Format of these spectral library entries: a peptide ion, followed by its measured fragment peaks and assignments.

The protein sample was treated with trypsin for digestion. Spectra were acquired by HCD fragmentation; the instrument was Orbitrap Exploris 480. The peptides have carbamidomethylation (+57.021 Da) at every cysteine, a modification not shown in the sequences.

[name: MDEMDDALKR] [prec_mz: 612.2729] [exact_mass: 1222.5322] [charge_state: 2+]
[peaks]
120.081 <6.7%>
121.391 <4.7%>
129.102 <34.5%>
147.113 <6.6%>
174.059 <19.3%>
175.119 <56.7%> = y1
201.069 <27.0%>
217.080 <9.0%> = DE-CO internal
219.080 <38.0%> = a2
228.992 <7.7%>
233.097 <6.1%>
245.077 <30.5%> = DE internal
247.075 <88.8%> = b2
303.214 <13.2%> = y2
348.124 <7.0%> = a3
358.105 <9.5%> = b3-H2O
359.199 <5.1%> = y6²⁺
369.201 <5.6%>
370.202 <8.5%>
376.117 <56.3%> = b3
416.298 <12.9%> = y3
424.717 <14.9%> = y7²⁺
480.234 <36.1%> = y8-H2O²⁺
487.335 <49.0%> = y4
489.238 <15.8%> = y8²⁺
546.754 <37.1%> = y9²⁺
579.833 <7.4%>
595.302 <11.7%>
602.362 <52.0%> = y5
603.378 <9.0%>
603.769 <5.4%>
700.368 <5.3%> = y6-NH3
717.388 <100.0%> = y6
848.429 <89.9%> = y7
947.486 <10.6%>
959.465 <17.5%> = y8-H2O
960.454 <5.8%> = y8-NH3
977.470 <73.4%> = y8
1074.489 <7.9%> = y9-H2O
1092.497 <82.4%> = y9
END
Reliability: 99%